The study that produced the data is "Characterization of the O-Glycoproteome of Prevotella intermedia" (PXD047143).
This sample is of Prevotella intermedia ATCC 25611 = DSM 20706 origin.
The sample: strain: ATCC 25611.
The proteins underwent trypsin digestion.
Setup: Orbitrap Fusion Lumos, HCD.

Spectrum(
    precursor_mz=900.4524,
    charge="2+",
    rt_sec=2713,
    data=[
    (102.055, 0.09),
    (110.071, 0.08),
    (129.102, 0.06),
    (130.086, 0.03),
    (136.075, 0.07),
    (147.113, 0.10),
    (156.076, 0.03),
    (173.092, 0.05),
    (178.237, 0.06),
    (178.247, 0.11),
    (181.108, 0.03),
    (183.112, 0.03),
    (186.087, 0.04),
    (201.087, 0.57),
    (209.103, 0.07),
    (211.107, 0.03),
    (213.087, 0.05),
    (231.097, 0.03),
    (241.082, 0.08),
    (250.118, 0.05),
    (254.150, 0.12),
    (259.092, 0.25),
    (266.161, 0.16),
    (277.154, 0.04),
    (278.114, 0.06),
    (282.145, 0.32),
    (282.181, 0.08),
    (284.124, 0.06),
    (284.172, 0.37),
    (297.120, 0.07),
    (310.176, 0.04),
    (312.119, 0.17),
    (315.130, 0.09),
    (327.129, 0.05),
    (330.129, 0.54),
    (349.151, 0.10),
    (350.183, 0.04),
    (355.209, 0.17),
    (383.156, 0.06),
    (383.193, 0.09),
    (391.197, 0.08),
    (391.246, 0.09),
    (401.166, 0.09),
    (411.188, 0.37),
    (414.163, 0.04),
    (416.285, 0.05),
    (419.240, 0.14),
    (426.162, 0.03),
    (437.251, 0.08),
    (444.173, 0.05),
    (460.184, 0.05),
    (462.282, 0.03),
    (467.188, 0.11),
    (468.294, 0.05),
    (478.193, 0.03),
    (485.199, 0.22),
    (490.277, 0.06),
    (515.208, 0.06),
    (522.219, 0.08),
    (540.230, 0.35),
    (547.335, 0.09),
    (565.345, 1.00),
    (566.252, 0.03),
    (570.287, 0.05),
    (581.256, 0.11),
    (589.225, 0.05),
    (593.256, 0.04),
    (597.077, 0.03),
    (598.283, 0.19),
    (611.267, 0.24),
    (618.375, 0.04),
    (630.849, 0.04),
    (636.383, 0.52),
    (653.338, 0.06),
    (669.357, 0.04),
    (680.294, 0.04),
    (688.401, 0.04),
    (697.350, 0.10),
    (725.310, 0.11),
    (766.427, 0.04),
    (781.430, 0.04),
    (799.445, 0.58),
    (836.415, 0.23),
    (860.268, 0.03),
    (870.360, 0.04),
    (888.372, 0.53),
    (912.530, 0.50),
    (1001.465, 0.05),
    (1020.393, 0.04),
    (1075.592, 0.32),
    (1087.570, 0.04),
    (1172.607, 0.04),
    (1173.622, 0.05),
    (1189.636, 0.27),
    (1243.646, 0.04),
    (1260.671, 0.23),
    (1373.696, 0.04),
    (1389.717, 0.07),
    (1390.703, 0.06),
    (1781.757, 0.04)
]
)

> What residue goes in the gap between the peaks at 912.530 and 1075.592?
The two peaks differ by 163.062; this matches tyrosine (Y), residue mass 163.063.

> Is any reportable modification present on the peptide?
Yes. Modification list: cyclisation to pyroglutamate on the N-terminus.

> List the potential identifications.
[Gln->pyro-Glu]-QVAEEANYLYAPLAHK [0.99]

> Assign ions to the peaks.
m/z 565.345: y5
m/z 799.445: y7
m/z 201.087: int(AE)
m/z 330.129: int(AEE)
m/z 888.372: b8
m/z 636.383: y6
m/z 912.530: y8
m/z 284.172: y2
m/z 411.188: b4
m/z 540.230: b5
m/z 282.145: b3
m/z 1075.592: y9
m/z 1189.636: y10
m/z 259.092: int(EE)
m/z 611.267: b6
m/z 836.415: y15-NH3²⁺
m/z 1260.671: y11
m/z 312.119: int(AEE-H2O)
m/z 355.209: y3
m/z 266.161: y2-H2O
m/z 419.240: int(PLAH)
m/z 254.150: a3
m/z 725.310: b7
m/z 147.113: y1
m/z 349.151: int(ANY)
m/z 315.130: int(EAN)
m/z 401.166: int(AEEA)
m/z 383.193: a4
m/z 102.055: imm(E)
m/z 241.082: int(EE-H2O)
m/z 522.219: b5-H2O
m/z 282.181: int(APL)
m/z 110.071: imm(H)
m/z 391.197: int(NYL)
m/z 136.075: imm(Y)
m/z 1389.717: y12
m/z 209.103: int(AH)
m/z 297.120: int(EAN-H2O)
m/z 129.102: y1-H2O
m/z 278.114: int(NY)
m/z 173.092: int(AE-CO)
m/z 1001.465: b9
m/z 468.294: y4
m/z 444.173: int(EEAN)
m/z 250.118: int(NY-CO)
m/z 1172.607: y10-NH3
m/z 870.360: b8-H2O
m/z 593.256: b6-H2O
m/z 277.154: int(YL)
m/z 1243.646: y11-NH3
m/z 186.087: int(AN)
m/z 211.107: b2
m/z 231.097: int(EE-CO)
m/z 183.112: a2
m/z 478.193: int(EANY)
m/z 130.086: y1-NH3
m/z 181.108: int(AH-CO)